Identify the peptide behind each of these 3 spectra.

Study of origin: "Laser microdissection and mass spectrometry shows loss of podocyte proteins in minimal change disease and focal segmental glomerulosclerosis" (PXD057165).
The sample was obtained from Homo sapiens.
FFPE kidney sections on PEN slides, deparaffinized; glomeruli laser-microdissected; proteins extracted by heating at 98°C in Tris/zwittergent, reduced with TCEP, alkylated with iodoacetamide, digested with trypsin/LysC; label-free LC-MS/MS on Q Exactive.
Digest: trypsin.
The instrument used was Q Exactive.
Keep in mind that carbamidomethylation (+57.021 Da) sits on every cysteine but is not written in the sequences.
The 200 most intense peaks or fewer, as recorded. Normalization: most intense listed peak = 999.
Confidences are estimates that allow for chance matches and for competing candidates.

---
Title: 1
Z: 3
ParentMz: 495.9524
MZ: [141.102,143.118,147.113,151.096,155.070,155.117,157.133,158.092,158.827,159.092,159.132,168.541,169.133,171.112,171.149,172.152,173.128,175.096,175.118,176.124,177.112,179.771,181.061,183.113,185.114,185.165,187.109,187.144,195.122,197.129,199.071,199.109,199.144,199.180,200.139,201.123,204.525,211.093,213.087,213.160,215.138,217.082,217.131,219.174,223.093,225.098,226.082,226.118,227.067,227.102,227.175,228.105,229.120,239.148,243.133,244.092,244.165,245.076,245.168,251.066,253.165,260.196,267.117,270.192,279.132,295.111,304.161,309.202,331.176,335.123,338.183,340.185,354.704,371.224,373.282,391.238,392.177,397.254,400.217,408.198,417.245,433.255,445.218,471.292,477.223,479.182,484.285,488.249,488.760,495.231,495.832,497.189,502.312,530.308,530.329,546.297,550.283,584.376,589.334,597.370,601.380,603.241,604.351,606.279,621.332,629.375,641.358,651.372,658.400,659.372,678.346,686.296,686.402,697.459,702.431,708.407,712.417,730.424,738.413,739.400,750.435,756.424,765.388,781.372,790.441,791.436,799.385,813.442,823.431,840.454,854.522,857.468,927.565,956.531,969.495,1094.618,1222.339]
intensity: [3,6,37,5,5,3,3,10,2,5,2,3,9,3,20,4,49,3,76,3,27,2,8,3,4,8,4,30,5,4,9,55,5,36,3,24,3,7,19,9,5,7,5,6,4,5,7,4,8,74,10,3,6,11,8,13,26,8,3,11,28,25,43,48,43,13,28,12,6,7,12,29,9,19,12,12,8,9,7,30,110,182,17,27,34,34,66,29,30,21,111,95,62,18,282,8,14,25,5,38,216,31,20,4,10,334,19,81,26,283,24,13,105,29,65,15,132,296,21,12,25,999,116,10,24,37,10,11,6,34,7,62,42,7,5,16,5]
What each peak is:
175.118: y(1)
304.161: y(2)
417.245: y(3)
530.329: y(4)
659.372: y(5)
756.424: y(6)
857.468: y(7)
270.192: b(2)
433.255: b(3)
217.131: b(3) 2+
530.308: b(4)
629.375: b(5)
730.424: b(6)
158.092: y(1)-NH3
400.217: y(3)-NH3
641.358: y(5)-H2O
738.413: y(6)-H2O
739.400: y(6)-NH3
253.165: b(2)-NH3
712.417: b(6)-H2O
502.312: a(4)
601.380: a(5)
702.431: a(6)
169.133: internal PV-CO
171.112: internal TP-CO
173.128: internal VT-CO
183.113: internal VT-H2O
197.129: internal PV
199.109: internal TP
199.180: internal LL-CO
201.123: internal VT
215.138: internal EL-CO
227.102: internal PE
227.175: internal LL
243.133: internal EL
340.185: internal PEL
176.124: y(1) M+1
228.105: internal PE M+1
Hits:
  LRYPVTPELLER, probability 99%

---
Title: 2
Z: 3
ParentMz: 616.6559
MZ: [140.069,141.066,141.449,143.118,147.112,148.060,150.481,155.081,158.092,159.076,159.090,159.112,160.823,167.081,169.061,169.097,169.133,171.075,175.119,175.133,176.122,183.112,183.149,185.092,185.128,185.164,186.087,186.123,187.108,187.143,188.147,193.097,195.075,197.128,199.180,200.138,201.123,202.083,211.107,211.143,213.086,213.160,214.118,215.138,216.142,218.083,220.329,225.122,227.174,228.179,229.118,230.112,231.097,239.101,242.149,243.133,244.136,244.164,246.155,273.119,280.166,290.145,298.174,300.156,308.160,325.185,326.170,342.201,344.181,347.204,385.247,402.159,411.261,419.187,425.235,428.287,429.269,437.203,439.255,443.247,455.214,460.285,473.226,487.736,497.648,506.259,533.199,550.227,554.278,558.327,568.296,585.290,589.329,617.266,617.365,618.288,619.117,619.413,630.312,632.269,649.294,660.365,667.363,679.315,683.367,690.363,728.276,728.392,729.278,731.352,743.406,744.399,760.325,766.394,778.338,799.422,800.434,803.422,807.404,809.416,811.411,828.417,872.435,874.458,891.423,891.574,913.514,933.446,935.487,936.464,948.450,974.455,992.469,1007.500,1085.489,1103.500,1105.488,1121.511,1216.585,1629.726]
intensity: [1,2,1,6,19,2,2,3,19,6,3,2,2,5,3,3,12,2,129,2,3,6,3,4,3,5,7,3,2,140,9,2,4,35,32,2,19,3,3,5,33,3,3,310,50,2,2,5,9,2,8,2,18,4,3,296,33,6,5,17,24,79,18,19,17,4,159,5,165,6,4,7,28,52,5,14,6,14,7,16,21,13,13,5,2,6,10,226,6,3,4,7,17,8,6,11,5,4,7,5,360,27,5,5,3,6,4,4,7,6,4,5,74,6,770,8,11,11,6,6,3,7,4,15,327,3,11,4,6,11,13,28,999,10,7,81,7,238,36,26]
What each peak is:
175.119: y(1)
246.155: y(2)
347.204: y(3)
460.285: y(4)
589.329: y(5)
660.365: y(6)
807.404: y(7)
308.160: b(5) 2+
728.392: b(6)
799.422: b(7)
630.312: b(11) 2+
158.092: y(1)-NH3
743.406: y(7)-CH4SO
828.417: b(15)-H2O 2+
176.122: y(1) M+1
Hits:
  KTQEQLALEM[+15.9949]AELTAR, probability 90%

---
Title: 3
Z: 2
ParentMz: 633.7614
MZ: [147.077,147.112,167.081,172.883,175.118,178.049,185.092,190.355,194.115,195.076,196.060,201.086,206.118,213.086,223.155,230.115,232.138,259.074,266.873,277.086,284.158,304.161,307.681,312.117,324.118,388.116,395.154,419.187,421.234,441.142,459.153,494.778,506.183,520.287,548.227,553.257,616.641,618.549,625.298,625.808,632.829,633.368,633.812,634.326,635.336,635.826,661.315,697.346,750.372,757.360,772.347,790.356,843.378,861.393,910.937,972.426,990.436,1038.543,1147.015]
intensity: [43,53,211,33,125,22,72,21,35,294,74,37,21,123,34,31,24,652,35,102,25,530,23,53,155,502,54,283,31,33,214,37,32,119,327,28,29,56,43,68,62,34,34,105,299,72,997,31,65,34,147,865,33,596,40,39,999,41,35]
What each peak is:
175.118: y(1)
304.161: y(2)
419.187: y(3)
548.227: y(4)
661.315: y(5)
790.356: y(6)
861.393: y(7)
990.436: y(8)
277.086: b(2)
772.347: y(6)-H2O
843.378: y(7)-H2O
972.426: y(8)-H2O
213.086: b(2)-CH4SO
259.074: b(2)-H2O
388.116: b(3)-H2O
459.153: b(4)-H2O
201.086: internal EA
Hits:
  EM[+15.9949]EAELEDER, probability 99%